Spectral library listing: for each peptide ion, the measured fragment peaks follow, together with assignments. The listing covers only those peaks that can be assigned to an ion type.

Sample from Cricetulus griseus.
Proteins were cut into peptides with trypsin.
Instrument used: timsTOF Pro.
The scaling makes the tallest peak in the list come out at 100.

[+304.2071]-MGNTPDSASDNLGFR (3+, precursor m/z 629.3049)
120.082: 90 "imm. F"
317.110: 34 "int. SDN"
379.209: 10 "y3"
436.255: 29 "b1"
492.292: 12 "y4"
493.275: 36 "b2"
579.324: 18 "a3"
589.306: 12 "b3-H2O"
606.334: 37 "y5"
607.319: 100 "b3"
680.372: 29 "a4"
690.352: 10 "b4-H2O"
708.366: 50 "b4"
721.364: 23 "y6"
808.396: 79 "y7"
879.431: 31 "y8"
948.452: 5 "y9-H2O"
966.464: 56 "y9"
1063.487: 10 "y10-H2O"
1081.492: 44 "y10"
1178.543: 23 "y11"
Probability correct: 99%

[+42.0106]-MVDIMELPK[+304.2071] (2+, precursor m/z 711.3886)
104.055: 12 "imm. M"
146.066: 40 "a1"
174.060: 29 "b1"
273.129: 3 "b2"
388.155: 35 "b3"
451.317: 14 "y1"
473.241: 11 "a4"
501.239: 29 "b4"
548.374: 100 "y2"
632.277: 8 "b5"
661.458: 19 "y3"
790.510: 16 "y4"
921.548: 9 "y5"
Probability correct: 99%

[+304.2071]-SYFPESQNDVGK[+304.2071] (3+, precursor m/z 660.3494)
120.082: 69 "imm. F"
136.076: 17 "imm. Y"
392.243: 9 "b1"
451.322: 5 "y1"
508.338: 22 "y2"
537.299: 7 "b2-H2O"
555.310: 40 "b2"
607.412: 31 "y3"
674.378: 24 "a3"
702.377: 100 "b3"
722.436: 13 "y4"
928.476: 6 "b5"
Probability correct: 99%

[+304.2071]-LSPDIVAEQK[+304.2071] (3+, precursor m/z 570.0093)
305.214: 4 "tag ion"
390.305: 3 "a1"
418.300: 13 "b1"
451.318: 14 "y1"
477.329: 2 "a2"
487.320: 3 "b2-H2O"
505.330: 22 "b2"
562.351: 6 "y2-NH3"
579.378: 7 "y2"
690.413: 2 "y3-H2O"
708.418: 7 "y3"
717.409: 100 "b4"
779.457: 7 "y4"
802.497: 6 "a5"
830.492: 25 "b5"
929.556: 2 "b6"
Probability correct: 99%

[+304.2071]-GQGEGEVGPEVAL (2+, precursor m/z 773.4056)
284.124: 10 "int. GPE"
326.170: 8 "int. PEV"
383.191: 7 "int. EVGP"
490.296: 10 "b2"
547.316: 5 "b3"
585.330: 12 "y6"
676.357: 23 "b4"
733.381: 16 "b5"
834.428: 14 "a6"
862.424: 100 "b6"
933.491: 11 "a7"
943.483: 16 "b7-H2O"
961.491: 90 "b7"
1000.509: 5 "b8-H2O"
1018.510: 84 "b8"
1244.611: 17 "b10"
1396.692: 3 "b12-H2O"
Probability correct: 99%